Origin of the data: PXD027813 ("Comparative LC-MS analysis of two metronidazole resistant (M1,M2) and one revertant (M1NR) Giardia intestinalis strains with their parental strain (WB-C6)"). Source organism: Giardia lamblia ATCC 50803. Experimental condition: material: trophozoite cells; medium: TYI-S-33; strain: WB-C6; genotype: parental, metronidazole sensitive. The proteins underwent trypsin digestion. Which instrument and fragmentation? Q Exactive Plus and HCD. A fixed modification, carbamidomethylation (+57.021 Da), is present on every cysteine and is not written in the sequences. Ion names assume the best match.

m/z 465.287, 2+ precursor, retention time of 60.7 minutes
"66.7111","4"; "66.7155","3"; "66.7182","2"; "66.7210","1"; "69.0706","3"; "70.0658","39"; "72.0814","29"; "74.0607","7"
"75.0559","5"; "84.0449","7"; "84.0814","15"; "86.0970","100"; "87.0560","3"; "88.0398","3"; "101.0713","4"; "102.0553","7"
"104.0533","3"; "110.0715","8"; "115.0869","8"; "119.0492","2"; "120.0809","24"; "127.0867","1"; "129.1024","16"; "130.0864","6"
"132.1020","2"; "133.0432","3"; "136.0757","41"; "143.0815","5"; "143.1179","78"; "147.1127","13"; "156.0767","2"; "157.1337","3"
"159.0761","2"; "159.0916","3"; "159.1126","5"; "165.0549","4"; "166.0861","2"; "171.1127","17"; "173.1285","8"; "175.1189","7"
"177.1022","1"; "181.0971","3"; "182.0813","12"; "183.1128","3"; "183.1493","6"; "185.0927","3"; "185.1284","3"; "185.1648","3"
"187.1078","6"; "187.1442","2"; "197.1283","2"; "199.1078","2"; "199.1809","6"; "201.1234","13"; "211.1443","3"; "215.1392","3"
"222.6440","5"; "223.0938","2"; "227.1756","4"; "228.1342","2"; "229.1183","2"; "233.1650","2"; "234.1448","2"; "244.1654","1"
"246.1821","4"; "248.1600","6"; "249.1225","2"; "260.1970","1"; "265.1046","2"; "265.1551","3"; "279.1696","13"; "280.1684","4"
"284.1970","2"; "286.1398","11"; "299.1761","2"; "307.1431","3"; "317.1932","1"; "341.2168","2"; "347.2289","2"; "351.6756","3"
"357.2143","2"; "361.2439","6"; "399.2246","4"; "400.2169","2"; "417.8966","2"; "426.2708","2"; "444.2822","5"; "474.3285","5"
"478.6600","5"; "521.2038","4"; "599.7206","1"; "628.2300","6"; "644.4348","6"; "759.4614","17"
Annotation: y1 +K at 147.11, y2 +T at 248.16, y3 +L at 361.24, y4 +I at 474.33, y6 +GI at 644.43, y7 +D at 759.46, b2 +GI at 171.11, b3 +D at 286.14, y1-H2O at 129.10, y1-NH3 at 130.09, a2 at 143.12, internal-GII at 284.20, internal-IDGI at 399.22, imm T at 74.06, imm K-NH3 at 84.08, imm L/I at 86.10, imm D at 88.04
Proposed sequence: GIDGIILTK
Estimated probability: 0.99
Modified residues: none; Calculated monoisotopic mass: 928.5593 Da; Share of listed intensity explained: 44%; Observed mass: 928.559 Da; Residues whose order the peaks leave open: G1-I2, G4-I5